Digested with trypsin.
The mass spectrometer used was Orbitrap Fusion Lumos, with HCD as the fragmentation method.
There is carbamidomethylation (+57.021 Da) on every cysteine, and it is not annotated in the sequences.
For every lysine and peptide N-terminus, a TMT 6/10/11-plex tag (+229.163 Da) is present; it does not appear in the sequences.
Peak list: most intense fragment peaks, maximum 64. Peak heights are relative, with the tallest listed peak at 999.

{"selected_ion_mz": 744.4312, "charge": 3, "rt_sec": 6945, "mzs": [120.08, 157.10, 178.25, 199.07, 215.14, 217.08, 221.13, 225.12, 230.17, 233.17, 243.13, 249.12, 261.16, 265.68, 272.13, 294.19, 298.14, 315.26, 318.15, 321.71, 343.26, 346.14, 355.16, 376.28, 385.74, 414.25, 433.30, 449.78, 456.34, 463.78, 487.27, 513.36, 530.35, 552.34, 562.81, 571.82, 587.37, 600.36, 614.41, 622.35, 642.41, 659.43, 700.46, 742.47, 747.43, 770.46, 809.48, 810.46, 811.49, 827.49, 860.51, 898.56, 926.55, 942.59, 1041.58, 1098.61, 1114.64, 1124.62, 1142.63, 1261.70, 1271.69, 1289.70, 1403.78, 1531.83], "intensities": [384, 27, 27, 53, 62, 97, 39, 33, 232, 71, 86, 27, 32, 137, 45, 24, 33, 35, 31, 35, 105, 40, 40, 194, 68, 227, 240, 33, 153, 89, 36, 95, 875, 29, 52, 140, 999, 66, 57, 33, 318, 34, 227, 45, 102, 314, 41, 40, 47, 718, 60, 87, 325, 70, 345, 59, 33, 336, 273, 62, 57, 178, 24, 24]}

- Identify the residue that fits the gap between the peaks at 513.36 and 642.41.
  With a residue mass of 129.04, glutamate (E) matches the gap of 129.05.

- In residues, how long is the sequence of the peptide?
  It has 17 residues.

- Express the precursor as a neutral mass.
  M = (m/z − 1.00728) × 3 = 2230.272 Da.

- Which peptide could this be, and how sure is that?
  LLGEQGVDTFIELGPGK (prob. 99%)

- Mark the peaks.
  376.28  y1
433.30  y2
530.35  y3
265.68  y3++
587.37  y4
294.19  y4++
700.46  y5
942.59  y7
343.26  b1
456.34  b2
513.36  b3
642.41  b4
770.46  b5
827.49  b6
926.55  b7
1041.58  b8
1142.63  b9
1289.70  b10
1531.83  b12
811.49  y6-H2O
809.48  b6-H2O
810.46  b6-NH3
1124.62  b9-H2O
1271.69  b10-H2O
315.26  a1
614.41  a4
742.47  a5
898.56  a7
1114.64  a9
1261.70  a10
157.10  internal GV
199.07  internal DT-H2O
215.14  internal IE-CO
217.08  internal DT
221.13  internal TF-CO
225.12  internal IE-H2O
233.17  internal FI-CO
243.13  internal IE
249.12  internal TF
261.16  internal FI
272.13  internal GVD
120.08  Imm-F
230.17  intact tag